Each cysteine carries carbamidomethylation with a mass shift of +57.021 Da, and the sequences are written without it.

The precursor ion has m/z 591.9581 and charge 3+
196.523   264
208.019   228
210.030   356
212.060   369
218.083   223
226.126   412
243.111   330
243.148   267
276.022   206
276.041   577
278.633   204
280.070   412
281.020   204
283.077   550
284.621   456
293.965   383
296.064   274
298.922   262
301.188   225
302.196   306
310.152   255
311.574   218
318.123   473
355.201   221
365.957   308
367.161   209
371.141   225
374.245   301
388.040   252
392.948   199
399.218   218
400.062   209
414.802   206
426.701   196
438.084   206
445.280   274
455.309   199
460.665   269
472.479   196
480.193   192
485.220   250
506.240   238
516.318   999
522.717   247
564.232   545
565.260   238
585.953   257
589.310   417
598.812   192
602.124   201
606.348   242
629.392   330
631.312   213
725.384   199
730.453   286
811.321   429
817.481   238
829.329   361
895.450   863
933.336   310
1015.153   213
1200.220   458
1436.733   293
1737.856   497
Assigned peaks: y3 (374.245), y4 (445.280), y5 (516.318), y6 (629.392), y7 (730.453), y8 (817.481), b3 (310.152), b5^2 (284.621), b8 (829.329), b10^2 (522.717), y2-18 (243.148), b8-18 (811.321), b11-18^2 (564.232), parent-18^3 (585.953)
Sequences that fit:
* TAHEESSSQSTIAALNK (99%)
Mods: none
Chemical formula: C72H120N22O30
Monoisotopic mass: 1772.8541 Da
Precursor error: -0.9 ppm
Species: Saccharomyces cerevisiae
Residues the ladder does not order: T1-H3, L15-K17

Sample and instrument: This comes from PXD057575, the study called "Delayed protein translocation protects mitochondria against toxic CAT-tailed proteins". The sample comes from Saccharomyces cerevisiae. Recorded for this sample: material: cells; treatment: GFP-Trap pull-down of NS-mtGFP; medium: SLac-Ura with 0.5% galactose; time: 20 h growth; extract: on-bead tryptic digest. The sample was digested using trypsin. Acquisition was done on impact II. Peaks come from MaxQuant's processed lists, in which most multiply charged fragments are given as 1+.